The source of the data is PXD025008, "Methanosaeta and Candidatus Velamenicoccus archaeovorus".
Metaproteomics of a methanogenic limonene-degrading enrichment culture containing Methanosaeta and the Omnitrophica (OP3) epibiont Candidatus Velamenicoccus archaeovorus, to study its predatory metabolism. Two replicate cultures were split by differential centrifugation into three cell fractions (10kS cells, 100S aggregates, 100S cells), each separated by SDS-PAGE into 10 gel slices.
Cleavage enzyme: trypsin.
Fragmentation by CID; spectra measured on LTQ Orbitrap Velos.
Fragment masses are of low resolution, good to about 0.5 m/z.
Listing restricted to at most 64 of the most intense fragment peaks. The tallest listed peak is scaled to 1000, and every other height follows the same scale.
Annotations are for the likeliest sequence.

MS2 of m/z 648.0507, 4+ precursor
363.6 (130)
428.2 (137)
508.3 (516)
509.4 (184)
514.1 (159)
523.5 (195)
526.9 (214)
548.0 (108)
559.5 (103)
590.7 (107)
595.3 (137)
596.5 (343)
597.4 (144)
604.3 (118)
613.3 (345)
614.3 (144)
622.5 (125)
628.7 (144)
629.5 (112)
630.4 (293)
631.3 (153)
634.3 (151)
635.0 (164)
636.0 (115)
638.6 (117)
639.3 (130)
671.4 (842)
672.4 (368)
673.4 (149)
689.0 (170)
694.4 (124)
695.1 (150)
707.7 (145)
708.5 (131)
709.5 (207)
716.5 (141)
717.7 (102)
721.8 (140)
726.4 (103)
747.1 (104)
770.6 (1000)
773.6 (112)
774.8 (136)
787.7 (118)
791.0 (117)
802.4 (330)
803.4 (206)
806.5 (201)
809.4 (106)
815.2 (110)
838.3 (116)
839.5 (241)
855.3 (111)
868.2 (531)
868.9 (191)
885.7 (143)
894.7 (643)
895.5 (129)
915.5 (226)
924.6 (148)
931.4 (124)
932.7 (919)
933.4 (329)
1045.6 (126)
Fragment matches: 508.3 -> y4 | 671.4 -> y5 +Y | 802.4 -> y6 +M | 931.4 -> y7 +E | 1045.6 -> y8 +N | 774.8 -> y12^2 | 839.5 -> y13^2 +E | 868.2 -> y14^2 +G | 932.7 -> y15^2 +E | 428.2 -> b4 | 613.3 -> b6 +NA | 726.4 -> b7 +L | 855.3 -> b8 +E | 716.5 -> b13^2 | 894.7 -> b16^2 +INE | 595.3 -> b6-18 | 509.4 -> y4 iso1 | 614.3 -> b6 iso1 | 672.4 -> y5 iso1 | 803.4 -> y6 iso1
Candidate: ENLANALEGENFEINEMYPTYK - confident, 99%
Chemical formula: C114H169N27O40S
Theoretical neutral mass: 2588.1741 Da
Precursor mass error: -0.2 ppm
Explained intensity: 45%
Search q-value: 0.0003
Observed mass: 2588.174 Da
Order not shown by the fragments: E1-A4, N5-A6, N11-E13, P19-K22